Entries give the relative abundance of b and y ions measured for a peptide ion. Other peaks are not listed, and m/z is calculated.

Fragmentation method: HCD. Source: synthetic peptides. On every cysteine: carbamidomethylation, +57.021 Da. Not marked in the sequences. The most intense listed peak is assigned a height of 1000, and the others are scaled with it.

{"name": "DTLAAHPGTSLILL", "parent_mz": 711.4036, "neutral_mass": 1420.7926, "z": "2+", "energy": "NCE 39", "ions": [[132.102,155,"y1"],[217.082,141,"b2"],[245.186,646,"y2"],[330.166,143,"b3"],[401.203,231,"b4"],[472.240,278,"b5"],[476.230,13,"b10²⁺"],[609.299,1000,"b6"],[763.373,46,"b8"],[813.508,14,"y8"],[864.421,97,"b9"],[951.453,475,"b10"],[1064.537,638,"b11"],[1177.621,271,"b12"]]}

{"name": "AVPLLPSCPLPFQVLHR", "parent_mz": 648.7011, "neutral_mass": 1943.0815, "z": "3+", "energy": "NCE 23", "ions": [[171.113,69,"b2"],[175.119,18,"y1"],[268.166,17,"b3"],[381.250,40,"b4"],[425.262,16,"y3"],[448.759,60,"y7²⁺"],[494.334,116,"b5"],[524.330,8,"y4"],[553.827,24,"y9²⁺"],[633.842,18,"y10²⁺"],[652.389,16,"y5"],[677.358,9,"y11²⁺"],[725.885,1000,"y12²⁺"],[782.427,300,"y13²⁺"],[838.969,60,"y14²⁺"],[887.495,335,"y15²⁺"],[896.510,133,"y7"],[1106.647,25,"y9"]]}

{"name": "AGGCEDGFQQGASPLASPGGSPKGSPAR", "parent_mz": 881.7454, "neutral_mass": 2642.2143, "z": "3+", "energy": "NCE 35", "ions": [[129.066,94,"b2"],[175.119,112,"y1"],[186.087,76,"b3"],[343.209,103,"y3"],[356.709,46,"y7²⁺"],[400.225,30,"y8²⁺"],[430.241,40,"y4"],[457.246,41,"y10²⁺"],[487.262,147,"y5"],[505.773,555,"y11²⁺"],[549.289,249,"y12²⁺"],[584.807,101,"y13²⁺"],[590.188,24,"b6"],[615.357,30,"y6"],[641.349,26,"y14²⁺"],[689.875,270,"y15²⁺"],[712.410,295,"y7"],[733.392,115,"y16²⁺"],[797.421,73,"y18²⁺"],[799.442,57,"y8"],[856.464,74,"y9"],[861.450,29,"y19²⁺"],[913.485,127,"y10"],[922.336,49,"b9"],[1010.538,1000,"y11"],[1097.570,366,"y12"],[1168.607,245,"y13"],[1281.691,49,"y14"],[1378.744,238,"y15"],[1465.776,77,"y16"],[1593.834,46,"y18"]]}

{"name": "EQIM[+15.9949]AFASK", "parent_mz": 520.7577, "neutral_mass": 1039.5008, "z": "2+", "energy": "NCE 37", "ions": [[147.113,500,"y1"],[234.145,1000,"y2"],[258.108,414,"b2"],[262.147,62,"y5²⁺"],[305.182,933,"y3"],[335.665,36,"y6²⁺"],[392.207,96,"y7²⁺"],[452.250,651,"y4"],[523.287,926,"y5"],[670.323,699,"y6"],[783.407,332,"y7"]]}

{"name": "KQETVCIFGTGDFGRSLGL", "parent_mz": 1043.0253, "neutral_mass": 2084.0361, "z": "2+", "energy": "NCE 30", "ions": [[189.123,24,"y2"],[257.161,252,"b2"],[386.203,276,"b3"],[487.251,123,"b4"],[545.341,30,"y5"],[586.320,430,"b5"],[602.362,195,"y6"],[746.350,208,"b6"],[749.430,1000,"y7"],[848.909,66,"b15²⁺"],[859.434,287,"b7"],[864.457,75,"y8"],[921.479,307,"y9"],[948.967,164,"b17²⁺"],[977.478,115,"b18²⁺"],[978.978,57,"y18²⁺"],[1006.503,250,"b8"],[1022.527,213,"y10"],[1063.524,70,"b9"],[1079.548,827,"y11"],[1164.572,61,"b10"],[1226.616,799,"y12"],[1336.620,78,"b12"],[1339.700,224,"y13"],[1499.731,259,"y14"],[1598.800,38,"y15"]]}

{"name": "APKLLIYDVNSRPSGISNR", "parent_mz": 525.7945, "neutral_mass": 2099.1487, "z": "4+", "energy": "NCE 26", "ions": [[169.097,12,"b2"],[175.119,7,"y1"],[188.601,2,"y3²⁺"],[245.143,2,"y4²⁺"],[262.184,9,"b5²⁺"],[289.162,3,"y2"],[297.192,8,"b3"],[318.726,23,"b6²⁺"],[363.192,4,"y10³⁺"],[365.696,10,"y7²⁺"],[376.194,30,"y3"],[396.214,42,"y11³⁺"],[400.257,22,"b7²⁺"],[410.276,28,"b4"],[434.557,7,"y12³⁺"],[443.746,20,"y8²⁺"],[457.771,136,"b8²⁺"],[487.262,192,"y9²⁺"],[488.911,116,"y13³⁺"],[489.278,3,"y4"],[507.305,14,"b9²⁺"],[523.360,251,"b5"],[526.606,6,"y14³⁺"],[544.284,1000,"y10²⁺"],[546.299,5,"y5"],[564.327,4,"b10²⁺"],[593.818,514,"y11²⁺"],[633.331,5,"y6"],[636.444,379,"b6"],[644.694,32,"y17³⁺"],[651.331,830,"y12²⁺"],[677.044,54,"y18³⁺"],[685.893,8,"b12²⁺"],[730.384,21,"y7"],[732.863,505,"y13²⁺"],[789.405,21,"y14²⁺"],[799.508,41,"b7"],[806.446,11,"b15²⁺"],[845.947,7,"y15²⁺"],[902.489,8,"y16²⁺"],[914.535,141,"b8"],[1013.603,9,"b9"]]}

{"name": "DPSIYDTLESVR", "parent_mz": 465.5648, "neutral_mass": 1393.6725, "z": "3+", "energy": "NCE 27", "ions": [[175.119,140,"y1"],[213.087,87,"b2"],[300.119,70,"b3"],[302.177,30,"y5²⁺"],[361.219,51,"y3"],[413.203,87,"b4"],[490.262,1000,"y4"],[576.266,157,"b5"],[603.346,220,"y5"],[691.293,152,"b6"],[704.394,359,"y6"],[792.341,266,"b7"]]}

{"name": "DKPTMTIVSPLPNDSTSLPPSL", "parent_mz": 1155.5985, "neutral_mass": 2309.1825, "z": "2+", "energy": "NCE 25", "ions": [[219.134,6,"y2"],[316.187,24,"y3"],[413.239,1000,"y4"],[526.324,20,"y5"],[674.318,12,"b6"],[714.403,9,"y7"],[755.385,6,"b14²⁺"],[787.402,21,"b7"],[886.470,81,"b8"],[892.940,9,"b17²⁺"],[949.482,16,"b18²⁺"],[973.502,55,"b9"],[998.009,20,"b19²⁺"],[1098.085,18,"y21²⁺"],[1127.558,44,"y11"],[1183.639,51,"b11"],[1337.695,20,"y13"],[1424.727,20,"y14"]]}

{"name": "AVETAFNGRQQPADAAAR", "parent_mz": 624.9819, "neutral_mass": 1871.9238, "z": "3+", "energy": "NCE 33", "ions": [[171.113,287,"b2"],[175.119,76,"y1"],[246.156,4,"y2"],[300.155,63,"b3"],[317.193,21,"y3"],[336.177,57,"y7²⁺"],[388.230,342,"y4"],[401.203,31,"b4"],[472.240,17,"b5"],[503.257,70,"y5"],[542.286,18,"y10²⁺"],[570.797,137,"y11²⁺"],[574.294,41,"y6"],[619.309,51,"b6"],[627.819,264,"y12²⁺"],[671.347,300,"y7"],[701.353,665,"y13²⁺"],[736.871,476,"y14²⁺"],[778.876,67,"b15²⁺"],[787.395,721,"y15²⁺"],[799.406,31,"y8"],[851.916,1000,"y16²⁺"],[901.451,13,"y17²⁺"],[927.464,31,"y9"],[946.474,5,"b9"],[1202.591,14,"b11"]]}